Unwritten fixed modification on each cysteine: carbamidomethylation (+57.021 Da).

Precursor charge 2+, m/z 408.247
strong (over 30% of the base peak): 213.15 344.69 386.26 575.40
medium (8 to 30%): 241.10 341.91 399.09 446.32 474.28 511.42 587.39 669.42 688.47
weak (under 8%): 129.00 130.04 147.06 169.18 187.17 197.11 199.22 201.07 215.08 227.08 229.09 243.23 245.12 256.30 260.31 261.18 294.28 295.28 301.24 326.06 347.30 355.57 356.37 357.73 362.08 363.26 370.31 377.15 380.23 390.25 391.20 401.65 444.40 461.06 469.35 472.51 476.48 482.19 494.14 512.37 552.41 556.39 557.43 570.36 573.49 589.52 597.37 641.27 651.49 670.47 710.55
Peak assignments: y5 575.40, y6²⁺ 344.69, a2 213.15, b2 241.10, parent-H2O²⁺ 399.09, y6 688.47, b6 669.42, y4 446.32, b3 370.31, y3 347.30, b5-H2O 552.41, y1 147.06, b5 570.36, b4 469.35
Putative IDs:
1) (+26)-TLEVTVK (fair)

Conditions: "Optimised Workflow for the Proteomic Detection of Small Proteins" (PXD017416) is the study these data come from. The sample originates from Bacillus subtilis subsp. subtilis str. 168. Experimental condition: strain: 168 trp+; material: cells; extract: trypsin digest; method: LTQ Orbitrap Elite, CID. The protease used was trypsin. The method of fragmentation was CID. Expect fragment mass errors of up to 0.5 m/z.